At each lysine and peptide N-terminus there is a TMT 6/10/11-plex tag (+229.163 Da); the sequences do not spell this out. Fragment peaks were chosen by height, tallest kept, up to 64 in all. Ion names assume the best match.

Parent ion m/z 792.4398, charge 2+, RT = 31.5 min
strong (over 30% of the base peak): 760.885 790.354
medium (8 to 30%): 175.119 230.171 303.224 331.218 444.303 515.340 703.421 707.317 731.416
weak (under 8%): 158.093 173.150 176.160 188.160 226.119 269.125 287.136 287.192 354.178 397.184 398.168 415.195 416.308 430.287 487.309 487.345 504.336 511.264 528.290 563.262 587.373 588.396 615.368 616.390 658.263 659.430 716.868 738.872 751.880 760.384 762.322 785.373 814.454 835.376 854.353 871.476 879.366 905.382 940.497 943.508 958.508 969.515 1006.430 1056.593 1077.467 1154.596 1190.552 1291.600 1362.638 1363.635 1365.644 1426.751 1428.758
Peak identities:
  175.119 y1
  528.290 y4
  969.515 y9
  1154.596 y11
  331.218 b1
  430.287 b2
  487.309 b3
  615.368 b4
  943.508 b8
  1056.593 b9
  158.093 y1-NH3
  511.264 y4-NH3
  303.224 a1
  587.373 a4
  354.178 internal PQQ
  230.171 cleaved tag
Sequence: TVGQPSSGLPQQR (99%)
Modified residues: only the fixed ones; Formula: C64[13C]4H115N20[15N]O22; Calculated mass: 1582.8630 Da; Precursor mass error: +1.3 ppm; Intensity explained: 27%; Bonds covered: 7 of 12; Taxon: Drosophila melanogaster

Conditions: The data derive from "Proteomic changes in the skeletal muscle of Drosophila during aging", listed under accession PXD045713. Material from Drosophila melanogaster was analysed. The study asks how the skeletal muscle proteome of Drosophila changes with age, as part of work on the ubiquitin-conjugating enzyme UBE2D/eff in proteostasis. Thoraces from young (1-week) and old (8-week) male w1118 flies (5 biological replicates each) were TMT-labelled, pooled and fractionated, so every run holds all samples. Experimental condition: run type: fraction series; strain: w1118; material: thorax (skeletal muscle), male; mixed conditions: age 1 week and 8 weeks; fraction: 14. The digesting enzyme was trypsin. Data were collected with HCD fragmentation on Orbitrap Fusion.